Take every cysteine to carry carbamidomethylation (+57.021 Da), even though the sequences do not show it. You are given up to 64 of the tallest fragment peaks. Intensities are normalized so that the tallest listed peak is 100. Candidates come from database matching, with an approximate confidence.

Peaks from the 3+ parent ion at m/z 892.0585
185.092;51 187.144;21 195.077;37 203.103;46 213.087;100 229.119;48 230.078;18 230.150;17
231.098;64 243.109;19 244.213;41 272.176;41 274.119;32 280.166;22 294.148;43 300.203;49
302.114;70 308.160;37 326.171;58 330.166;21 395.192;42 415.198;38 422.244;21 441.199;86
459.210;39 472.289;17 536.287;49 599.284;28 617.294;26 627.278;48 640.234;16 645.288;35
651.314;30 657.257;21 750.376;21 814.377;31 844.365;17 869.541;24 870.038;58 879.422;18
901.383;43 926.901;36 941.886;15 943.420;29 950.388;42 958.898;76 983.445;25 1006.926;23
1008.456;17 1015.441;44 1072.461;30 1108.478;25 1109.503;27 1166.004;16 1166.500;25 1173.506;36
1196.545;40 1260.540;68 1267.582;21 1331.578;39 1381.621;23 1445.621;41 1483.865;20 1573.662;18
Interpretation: ETLDWIDNNQNASTEEYDNKM(ox)K - 0.99
PTMs: oxidation on M21 | Theoretical neutral mass: 2673.1501 Da | Backbone bonds with an ion: 18 of 21 | From protein: Heat shock protein 70, putative (EHI_052860, C4M3S5) | Location: 578-599 | Residues whose order the peaks leave open: E1-T2, N9-Q10, M21-K22
Fragment annotation: {"203.103": "a2", "213.087": "b2-H2O", "229.119": "int(LD)", "230.078": "int(DN)", "230.150": "y2-CH4SO", "231.098": "b2", "243.109": "int(NQ)", "274.119": "int(DW-CO)", "294.148": "y2", "302.114": "int(DW)", "326.171": "b3-H2O", "330.166": "int(TLD)", "415.198": "int(LDW)", "422.244": "y3", "441.199": "b4-H2O", "459.210": "b4", "472.289": "y4-CH4SO", "536.287": "y4", "617.294": "a5", "627.278": "b5-H2O", "645.288": "b5", "651.314": "y5", "750.376": "y6-CH4SO", "814.377": "y6", "844.365": "y14++", "879.422": "y7-CH4SO", "901.383": "y15++", "926.901": "y16-CH4SO++", "943.420": "y7", "950.388": "y16-NH3++", "958.898": "y16++", "983.445": "y17-CH4SO++", "1006.926": "y17-NH3++", "1008.456": "y8-CH4SO", "1015.441": "y17++", "1072.461": "y8", "1108.478": "y18++", "1166.004": "y19++", "1166.500": "y19++ isotope", "1173.506": "y9", "1196.545": "y10-CH4SO", "1260.540": "y10", "1267.582": "y11-CH4SO", "1331.578": "y11", "1381.621": "y12-CH4SO", "1445.621": "y12"}

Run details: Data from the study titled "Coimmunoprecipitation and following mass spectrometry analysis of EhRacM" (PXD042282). Derived from Entamoeba histolytica HM-1:IMSS. The protease used was trypsin. Instrument: Orbitrap Fusion Lumos.